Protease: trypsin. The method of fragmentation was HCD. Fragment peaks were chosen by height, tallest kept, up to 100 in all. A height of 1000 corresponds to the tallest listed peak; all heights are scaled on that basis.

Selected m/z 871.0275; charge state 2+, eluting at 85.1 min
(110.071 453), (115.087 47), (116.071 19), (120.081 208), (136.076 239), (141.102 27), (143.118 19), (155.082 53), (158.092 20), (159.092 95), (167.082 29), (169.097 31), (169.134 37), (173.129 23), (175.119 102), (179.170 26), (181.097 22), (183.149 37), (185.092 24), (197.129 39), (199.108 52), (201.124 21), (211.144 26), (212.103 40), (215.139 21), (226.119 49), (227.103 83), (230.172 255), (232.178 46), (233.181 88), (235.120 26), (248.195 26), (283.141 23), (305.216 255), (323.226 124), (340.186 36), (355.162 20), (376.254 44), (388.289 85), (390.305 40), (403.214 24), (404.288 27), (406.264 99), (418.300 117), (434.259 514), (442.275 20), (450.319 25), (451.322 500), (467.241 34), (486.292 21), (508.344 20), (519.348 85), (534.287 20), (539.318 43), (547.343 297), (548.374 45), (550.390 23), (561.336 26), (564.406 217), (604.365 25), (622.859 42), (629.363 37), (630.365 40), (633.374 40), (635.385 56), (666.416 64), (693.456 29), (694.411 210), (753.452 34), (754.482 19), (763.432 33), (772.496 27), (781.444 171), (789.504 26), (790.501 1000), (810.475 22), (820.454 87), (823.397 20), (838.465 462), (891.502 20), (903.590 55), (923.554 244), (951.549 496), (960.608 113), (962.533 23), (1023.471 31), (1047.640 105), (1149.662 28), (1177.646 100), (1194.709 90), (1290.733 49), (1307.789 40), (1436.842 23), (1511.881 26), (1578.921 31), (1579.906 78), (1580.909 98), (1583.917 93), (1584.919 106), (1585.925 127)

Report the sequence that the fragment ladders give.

The precursor appears at m/z 871.0275 with charge 2+; its neutral mass is 1740.040 Da.

y-ion series, C-terminus onward, starting at 19.018 (water plus a proton):
y1 451.322: +432.304 = K(+304.21)
y2 564.406: +113.084 = L/I
y3 693.456: +129.050 = E
y4 790.501: +97.045 = P
y5 903.590: +113.089 = L/I
y6 960.608: +57.018 = G
y7 1047.640: +87.032 = S
y8 1194.709: +147.069 = F
y9 1307.789: +113.080 = L/I
Last y ion to MH+: 433.26 = E with the terminal +304.21

b series (read from the N-terminus; start 1.007, a proton):
b1 434.259: +433.252 = E with the terminal +304.21
b2 547.343: +113.084 = L/I
b3 694.411: +147.068 = F
b4 781.444: +87.033 = S
b5 838.465: +57.021 = G
b6 951.549: +113.084 = L/I
b8 1177.646: +226.097 = a gap consistent with E + P
b9 1290.733: +113.087 = L/I
The last b ion falls 432.30 short of MH+ minus water, which corresponds to K(+304.21)

The matching peptide is [TMTpro]-EIFSGLPELK[TMTpro]; 1740.032 Da is its calculated mass. The steps do not tell L from I, so the letters chosen there are not shown by the ladders.

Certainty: very high, 99%
Marked peaks:
y4 790.501
b1 434.259
y1 451.322
b6 951.549
b5 838.465
b2 547.343
tag ion 305.216
a6 923.554
y2 564.406
b3 694.411
immonium F 120.081
b4 781.444
y6 960.608
y7 1047.640
b8 1177.646
a1 406.264
y8 1194.709
b5-H2O 820.454
a2 519.348
internal PE 227.103
a3 666.416
y5 903.590
internal PE-CO 199.108
b9 1290.733
y9 1307.789
internal LP-CO 183.149
internal LPE 340.186
a4 753.452
b4-H2O 763.432
y3 693.456
y4-H2O 772.496
internal LP 211.144
a5 810.475